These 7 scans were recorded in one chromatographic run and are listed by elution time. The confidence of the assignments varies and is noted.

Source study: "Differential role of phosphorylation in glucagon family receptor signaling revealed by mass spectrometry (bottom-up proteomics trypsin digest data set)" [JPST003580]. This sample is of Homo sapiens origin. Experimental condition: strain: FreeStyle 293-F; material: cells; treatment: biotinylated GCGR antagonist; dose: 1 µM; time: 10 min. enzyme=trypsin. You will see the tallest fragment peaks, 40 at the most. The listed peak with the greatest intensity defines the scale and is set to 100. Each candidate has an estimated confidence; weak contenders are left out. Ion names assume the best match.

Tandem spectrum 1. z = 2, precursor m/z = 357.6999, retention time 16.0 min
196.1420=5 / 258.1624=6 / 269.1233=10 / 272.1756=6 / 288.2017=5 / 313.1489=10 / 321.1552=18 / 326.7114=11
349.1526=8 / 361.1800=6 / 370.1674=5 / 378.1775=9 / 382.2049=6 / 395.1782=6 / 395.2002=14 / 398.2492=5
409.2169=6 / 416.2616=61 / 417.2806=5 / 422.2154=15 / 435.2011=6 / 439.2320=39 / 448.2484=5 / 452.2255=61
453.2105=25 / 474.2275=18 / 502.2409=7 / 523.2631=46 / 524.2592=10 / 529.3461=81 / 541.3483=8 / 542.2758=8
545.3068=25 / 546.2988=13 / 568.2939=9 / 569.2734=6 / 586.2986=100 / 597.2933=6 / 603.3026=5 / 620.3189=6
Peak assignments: y2 288.2017, b3 313.1489, b4 370.1674
Sequences that fit:
* [Carbamidomethyl]-SAPGGIR | unlikely, 25%

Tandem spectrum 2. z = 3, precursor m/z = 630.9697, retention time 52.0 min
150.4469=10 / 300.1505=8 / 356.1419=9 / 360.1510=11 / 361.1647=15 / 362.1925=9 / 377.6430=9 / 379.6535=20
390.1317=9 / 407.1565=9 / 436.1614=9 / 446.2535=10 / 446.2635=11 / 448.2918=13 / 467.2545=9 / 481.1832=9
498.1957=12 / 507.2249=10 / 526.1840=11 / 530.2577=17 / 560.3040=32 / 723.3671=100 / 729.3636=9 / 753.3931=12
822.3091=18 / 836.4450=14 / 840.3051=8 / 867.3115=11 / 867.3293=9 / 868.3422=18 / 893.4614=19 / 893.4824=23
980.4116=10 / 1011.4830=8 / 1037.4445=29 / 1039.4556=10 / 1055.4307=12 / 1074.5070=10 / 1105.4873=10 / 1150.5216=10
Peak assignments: y6 2+ 362.1925, int YNE 407.1565, y4 446.2635, a4 498.1957, b4 526.1840, int PFDLG 530.2577, y5 560.3040, y6 723.3671, y7 836.4450, b7-H2O 867.3293, y8 893.4824, b8-H2O 980.4116, b9-H2O 1037.4445, b9 1055.4307, b10-H2O 1150.5216
Sequences that fit:
* [Carbamidomethyl]-EDSHPFDLGLYNEAVK | unlikely, 20%
* EDSH[Carbamidomethyl]PFDLGLYNEAVK | unlikely, 10%

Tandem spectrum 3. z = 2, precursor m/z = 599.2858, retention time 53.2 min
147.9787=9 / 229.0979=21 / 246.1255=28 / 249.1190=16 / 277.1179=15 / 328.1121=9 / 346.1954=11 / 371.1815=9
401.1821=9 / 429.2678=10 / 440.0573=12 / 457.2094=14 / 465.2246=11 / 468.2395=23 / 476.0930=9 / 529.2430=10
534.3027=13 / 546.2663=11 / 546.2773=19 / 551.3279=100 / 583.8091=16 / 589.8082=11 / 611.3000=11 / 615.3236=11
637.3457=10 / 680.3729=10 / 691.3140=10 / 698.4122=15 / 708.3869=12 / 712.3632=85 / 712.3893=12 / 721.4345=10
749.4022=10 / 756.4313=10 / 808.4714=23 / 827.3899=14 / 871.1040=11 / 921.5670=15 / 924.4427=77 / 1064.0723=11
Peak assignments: a2 246.1255, b3 371.1815, int PDPF 457.2094, y4 468.2395, y5 615.3236, y6 712.3632, y7 827.3899, y8 924.4427
Sequences that fit:
* C[Carbamidomethyl]LPDPFFSSK | confident, 99%
Mods: carbamidomethylation on C1
Formula: C55H80N12O16S
Bonds covered: 5 of 9
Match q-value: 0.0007
Source protein: Acetyl-CoA carboxylase 1 (ACACA, Q13085)
Order taken from the database: C1-L2, F7-K10

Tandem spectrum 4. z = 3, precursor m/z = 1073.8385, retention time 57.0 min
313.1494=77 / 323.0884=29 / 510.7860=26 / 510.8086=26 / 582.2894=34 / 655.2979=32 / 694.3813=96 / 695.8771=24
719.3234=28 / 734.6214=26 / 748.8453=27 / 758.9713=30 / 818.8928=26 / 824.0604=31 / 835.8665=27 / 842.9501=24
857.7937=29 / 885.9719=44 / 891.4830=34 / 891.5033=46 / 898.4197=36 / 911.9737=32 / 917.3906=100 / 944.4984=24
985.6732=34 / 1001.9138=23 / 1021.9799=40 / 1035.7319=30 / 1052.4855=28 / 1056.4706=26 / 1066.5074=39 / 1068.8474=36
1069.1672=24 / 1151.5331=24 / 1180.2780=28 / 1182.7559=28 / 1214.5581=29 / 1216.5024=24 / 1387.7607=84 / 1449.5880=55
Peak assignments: int PSQ 313.1494, y5 582.2894, y13 2+ 694.3813, y17 2+ 885.9719, y8 891.5033, y13 1387.7607, b13 1449.5880
Sequences that fit:
* [Carbamidomethyl]-TPSTMENDSSNLDPSQAPSLAQPLVFSNSK | unlikely, 25%

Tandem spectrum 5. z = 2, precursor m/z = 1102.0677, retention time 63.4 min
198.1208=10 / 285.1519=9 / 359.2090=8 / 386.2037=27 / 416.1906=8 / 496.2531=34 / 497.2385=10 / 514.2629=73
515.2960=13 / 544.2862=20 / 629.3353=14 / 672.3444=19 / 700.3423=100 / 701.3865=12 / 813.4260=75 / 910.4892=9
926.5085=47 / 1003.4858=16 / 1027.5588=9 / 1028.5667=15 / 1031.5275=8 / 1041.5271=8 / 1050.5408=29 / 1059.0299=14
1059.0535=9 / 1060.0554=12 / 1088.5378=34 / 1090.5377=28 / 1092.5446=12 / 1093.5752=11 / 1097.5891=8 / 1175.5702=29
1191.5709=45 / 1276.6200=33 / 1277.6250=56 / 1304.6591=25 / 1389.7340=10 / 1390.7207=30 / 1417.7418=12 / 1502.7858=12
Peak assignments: b3 285.1519, b4 416.1906, int QRPD 497.2385, b7 813.4260, b8 910.4892, y8 1050.5408, y10-NH3 1276.6200
Sequences that fit:
* [Carbamidomethyl]-VAGMLQRPDQLDKVEQYR | possible, 40%

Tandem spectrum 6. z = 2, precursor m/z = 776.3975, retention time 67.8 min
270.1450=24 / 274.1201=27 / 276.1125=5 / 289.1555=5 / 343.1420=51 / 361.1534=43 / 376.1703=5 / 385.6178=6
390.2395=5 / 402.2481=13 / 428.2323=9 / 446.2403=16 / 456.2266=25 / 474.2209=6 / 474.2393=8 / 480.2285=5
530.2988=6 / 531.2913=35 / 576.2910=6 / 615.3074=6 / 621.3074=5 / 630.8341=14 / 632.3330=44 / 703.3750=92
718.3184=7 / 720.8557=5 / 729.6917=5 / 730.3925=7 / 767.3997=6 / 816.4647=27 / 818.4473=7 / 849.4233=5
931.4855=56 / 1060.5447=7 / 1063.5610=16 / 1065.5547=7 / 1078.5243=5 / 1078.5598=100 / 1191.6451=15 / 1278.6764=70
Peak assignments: b2 274.1201, b3-H2O 343.1420, b3 361.1534, y3 402.2481, b4-H2O 456.2266, b4 474.2393, y4 531.2913, y5-NH3 615.3074, b5 621.3074, y11-H2O 2+ 630.8341, y5 632.3330, y6 703.3750, b6-H2O 718.3184, precursor-H2O 2+ 767.3997, y7 816.4647, b7 849.4233, y8 931.4855, y9-H2O 1060.5447, y9 1078.5598, y10 1191.6451, y11 1278.6764
Sequences that fit:
* IC[Carbamidomethyl]SIFDIATELNR | confident, 99%
Mods: carbamidomethylation on C2
Formula: C67H110N18O22S
Bonds covered: 9 of 12
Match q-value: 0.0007
Source protein: Lipoamide acyltransferase component of branched-chain alpha-keto acid dehydrogenase complex, mitochondrial (DBT, P11182)
Order taken from the database: I1-C2, L11-R13

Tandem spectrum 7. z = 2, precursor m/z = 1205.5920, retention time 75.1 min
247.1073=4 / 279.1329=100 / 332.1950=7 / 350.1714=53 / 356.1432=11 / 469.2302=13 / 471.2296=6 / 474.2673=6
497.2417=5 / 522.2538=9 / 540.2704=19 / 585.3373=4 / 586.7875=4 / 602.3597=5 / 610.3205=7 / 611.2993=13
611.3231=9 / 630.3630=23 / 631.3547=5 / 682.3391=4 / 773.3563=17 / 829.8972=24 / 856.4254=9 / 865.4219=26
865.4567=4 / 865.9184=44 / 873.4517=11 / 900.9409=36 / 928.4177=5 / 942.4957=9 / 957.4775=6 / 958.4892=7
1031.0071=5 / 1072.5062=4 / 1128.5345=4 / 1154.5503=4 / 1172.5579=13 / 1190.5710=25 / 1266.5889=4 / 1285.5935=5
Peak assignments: y2 279.1329, int ALF 332.1950, y3 350.1714, int PEE 356.1432, int PEEL 469.2302, y4 497.2417, int PEELA 540.2704, y5 610.3205, b6 630.3630, b9-NH3 856.4254, b9 873.4517, b11-NH3 1072.5062, b12-H2O 1172.5579, b12 1190.5710
Sequences that fit:
* IFVGNVDGADTTPEELAALFAPY | probable, 90%
Mods: none
Formula: C111H164N24O36
Bonds covered: 7 of 22
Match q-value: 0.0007
Source protein: RNA-binding protein 14 (RBM14, Q96PK6)
Order taken from the database: I1-V6, D7-A9, D10-T12, P13-A18, P22-Y23